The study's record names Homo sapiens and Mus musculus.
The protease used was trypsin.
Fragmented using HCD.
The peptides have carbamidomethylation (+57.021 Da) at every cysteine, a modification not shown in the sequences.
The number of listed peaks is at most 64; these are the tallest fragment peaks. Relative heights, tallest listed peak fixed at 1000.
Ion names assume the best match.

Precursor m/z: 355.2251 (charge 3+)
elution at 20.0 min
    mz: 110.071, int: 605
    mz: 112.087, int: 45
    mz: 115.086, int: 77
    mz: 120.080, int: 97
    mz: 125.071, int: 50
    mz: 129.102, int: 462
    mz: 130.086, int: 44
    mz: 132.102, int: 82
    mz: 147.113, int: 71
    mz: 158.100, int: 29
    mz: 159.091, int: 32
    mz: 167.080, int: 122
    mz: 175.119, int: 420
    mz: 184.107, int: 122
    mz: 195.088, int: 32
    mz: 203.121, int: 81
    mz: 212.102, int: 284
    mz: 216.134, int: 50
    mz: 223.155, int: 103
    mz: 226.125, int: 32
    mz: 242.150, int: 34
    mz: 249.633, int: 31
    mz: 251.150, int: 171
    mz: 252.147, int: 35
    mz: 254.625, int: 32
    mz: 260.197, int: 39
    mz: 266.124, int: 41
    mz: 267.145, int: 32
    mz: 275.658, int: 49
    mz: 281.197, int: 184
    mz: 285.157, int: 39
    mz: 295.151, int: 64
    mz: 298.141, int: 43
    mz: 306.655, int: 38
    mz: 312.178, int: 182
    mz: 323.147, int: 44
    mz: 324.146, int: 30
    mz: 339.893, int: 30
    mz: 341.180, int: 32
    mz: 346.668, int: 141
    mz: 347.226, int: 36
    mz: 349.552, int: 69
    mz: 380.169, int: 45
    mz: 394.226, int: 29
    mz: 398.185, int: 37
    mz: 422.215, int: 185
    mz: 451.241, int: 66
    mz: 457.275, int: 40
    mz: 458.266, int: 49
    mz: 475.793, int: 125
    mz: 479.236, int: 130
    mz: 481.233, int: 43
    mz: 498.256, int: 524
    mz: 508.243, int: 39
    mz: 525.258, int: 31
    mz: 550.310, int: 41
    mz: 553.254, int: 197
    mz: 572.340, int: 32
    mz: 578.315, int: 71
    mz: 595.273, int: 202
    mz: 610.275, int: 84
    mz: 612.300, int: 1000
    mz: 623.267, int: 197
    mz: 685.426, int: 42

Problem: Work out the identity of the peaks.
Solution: {"y1": 132.102, "y2": 260.197, "y3": 347.226, "y6": 685.426, "b2": 251.150, "y4-H2O": 457.275, "y4-NH3": 458.266, "b7-NH3++": 394.226, "a2": 223.155, "precursor-NH3+++": 349.552, "imm H": 110.071}

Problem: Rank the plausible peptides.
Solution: HLKPLQSKL
How sure: secure

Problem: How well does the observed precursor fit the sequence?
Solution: A theoretical m/z of 355.2256 puts the error at -1.4 ppm.

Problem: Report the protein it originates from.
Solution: Peroxisomal acyl-coenzyme A oxidase 1 (Acox1, Q9R0H0, Mus musculus), residues 653 to 661 (not unique: other genes encoding it, 1).

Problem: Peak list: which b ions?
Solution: b2.

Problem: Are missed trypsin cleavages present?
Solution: The chain stayed uncut after K8, which makes 1.